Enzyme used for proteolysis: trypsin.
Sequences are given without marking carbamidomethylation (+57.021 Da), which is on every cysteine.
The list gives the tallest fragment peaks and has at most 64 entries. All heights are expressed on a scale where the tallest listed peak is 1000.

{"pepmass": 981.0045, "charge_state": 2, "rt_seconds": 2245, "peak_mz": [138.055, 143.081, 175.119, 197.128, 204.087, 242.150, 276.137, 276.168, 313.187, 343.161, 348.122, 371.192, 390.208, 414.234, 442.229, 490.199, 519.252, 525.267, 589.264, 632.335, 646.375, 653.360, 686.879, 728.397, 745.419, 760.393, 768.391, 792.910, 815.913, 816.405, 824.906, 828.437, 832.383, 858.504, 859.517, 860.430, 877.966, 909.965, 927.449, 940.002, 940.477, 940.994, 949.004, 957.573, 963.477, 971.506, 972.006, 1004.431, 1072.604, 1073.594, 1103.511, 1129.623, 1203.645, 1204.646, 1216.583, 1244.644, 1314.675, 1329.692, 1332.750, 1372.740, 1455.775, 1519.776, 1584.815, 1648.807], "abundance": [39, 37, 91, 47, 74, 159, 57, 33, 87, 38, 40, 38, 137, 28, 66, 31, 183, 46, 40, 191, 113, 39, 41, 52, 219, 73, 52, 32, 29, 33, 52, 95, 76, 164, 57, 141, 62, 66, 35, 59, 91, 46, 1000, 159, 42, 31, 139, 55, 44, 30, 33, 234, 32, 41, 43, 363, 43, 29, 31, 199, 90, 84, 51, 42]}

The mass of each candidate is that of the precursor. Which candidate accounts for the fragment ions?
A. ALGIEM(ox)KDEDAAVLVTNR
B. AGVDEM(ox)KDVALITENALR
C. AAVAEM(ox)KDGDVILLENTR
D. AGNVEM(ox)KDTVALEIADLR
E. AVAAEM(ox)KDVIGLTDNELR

C; AAVAEM(ox)KDGDVILLENTR.

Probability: 99%
Peak annotations:
143.081 b2
175.119 y1
242.150 b3
276.137 int M(ox)K
276.168 y2
313.187 b4
348.122 int AEM(ox)
371.192 int AVAE
390.208 y3
414.234 a5
442.229 b5
519.252 y4
525.267 b6-CH4SO
589.264 b6
632.335 y5
653.360 b7-CH4SO
686.879 y12++
728.397 y6-NH3
745.419 y6
760.393 y13++
768.391 b8-CH4SO
792.910 y14-CH4SO++
815.913 y14-H2O++
816.405 y14-NH3++
824.906 y14++
828.437 y15-CH4SO++
832.383 b8
858.504 y7
860.430 y15++
877.966 y16-CH4SO++
909.965 y16++
949.004 parent-CH4SO++
957.573 y8
972.006 parent-H2O++
1004.431 b10
1072.604 y9
1103.511 b11
1129.623 y10
1216.583 b12
1244.644 y11
1372.740 y12
1455.775 y13-CH4SO
1519.776 y13
1584.815 y14-CH4SO
1648.807 y14